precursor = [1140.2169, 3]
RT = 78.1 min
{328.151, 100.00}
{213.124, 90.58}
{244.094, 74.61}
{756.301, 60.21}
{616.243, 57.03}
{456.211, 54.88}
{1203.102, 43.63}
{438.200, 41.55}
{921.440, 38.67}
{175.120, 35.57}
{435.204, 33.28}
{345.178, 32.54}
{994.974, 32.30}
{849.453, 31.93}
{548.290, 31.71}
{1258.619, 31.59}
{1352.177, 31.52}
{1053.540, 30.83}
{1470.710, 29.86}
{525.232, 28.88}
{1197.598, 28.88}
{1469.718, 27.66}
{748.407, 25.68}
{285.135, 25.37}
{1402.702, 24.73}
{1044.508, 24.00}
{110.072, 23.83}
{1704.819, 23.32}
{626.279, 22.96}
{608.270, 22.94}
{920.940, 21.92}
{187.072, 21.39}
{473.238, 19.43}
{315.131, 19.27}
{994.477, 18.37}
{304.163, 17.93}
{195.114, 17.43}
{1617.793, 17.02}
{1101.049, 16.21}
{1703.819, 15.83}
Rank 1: [Formyl]-LADQC[Carbamidomethyl]TGLQGFLVFHSFGGGTGSGFTSLLMER - 0.90
Modified residues: formylation on the N-terminus and carbamidomethylation on C5 | Precursor mass error: +4.9 ppm | Bond coverage: 16 of 31 | Observed mass: 3417.629 Da
Matched peaks:
{328.151, 100.00} "b3"
{213.124, 90.58} "b2"
{244.094, 74.61} "DQ internal"
{756.301, 60.21} "b7-H2O"
{616.243, 57.03} "b5"
{456.211, 54.88} "b4"
{1203.102, 43.63} "unassigned"
{438.200, 41.55} "b4-H2O"
{921.440, 38.67} "y18 2+ iso1"
{175.120, 35.57} "y1"
{435.204, 33.28} "y3"
{345.178, 32.54} "unassigned"
{994.974, 32.30} "b18-H2O 2+"
{849.453, 31.93} "y7"
{548.290, 31.71} "y4"
{1258.619, 31.59} "unassigned"
{1352.177, 31.52} "unassigned"
{1053.540, 30.83} "y9"
{1470.710, 29.86} "y15 iso1"
{525.232, 28.88} "unassigned"
{1197.598, 28.88} "y11"
{1469.718, 27.66} "y15"
{748.407, 25.68} "y6"
{285.135, 25.37} "FH internal"
{1402.702, 24.73} "unassigned"
{1044.508, 24.00} "unassigned"
{110.072, 23.83} "imm H"
{1704.819, 23.32} "y17 iso1"
{626.279, 22.96} "unassigned"
{608.270, 22.94} "unassigned"
{920.940, 21.92} "y18 2+"
{187.072, 21.39} "AD internal"
{473.238, 19.43} "unassigned"
{315.131, 19.27} "ADQ internal"
{994.477, 18.37} "y19 2+"
{304.163, 17.93} "y2"
{195.114, 17.43} "b2-H2O"
{1617.793, 17.02} "unassigned"
{1101.049, 16.21} "unassigned"
{1703.819, 15.83} "y17"

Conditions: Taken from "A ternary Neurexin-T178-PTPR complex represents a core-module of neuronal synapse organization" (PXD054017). The study covers Mus musculus and Rattus norvegicus. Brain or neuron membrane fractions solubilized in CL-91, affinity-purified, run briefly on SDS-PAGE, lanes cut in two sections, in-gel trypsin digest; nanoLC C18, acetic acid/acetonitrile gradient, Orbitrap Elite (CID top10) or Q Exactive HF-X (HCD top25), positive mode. Cleaved with trypsin. Fragmentation was carried out by HCD.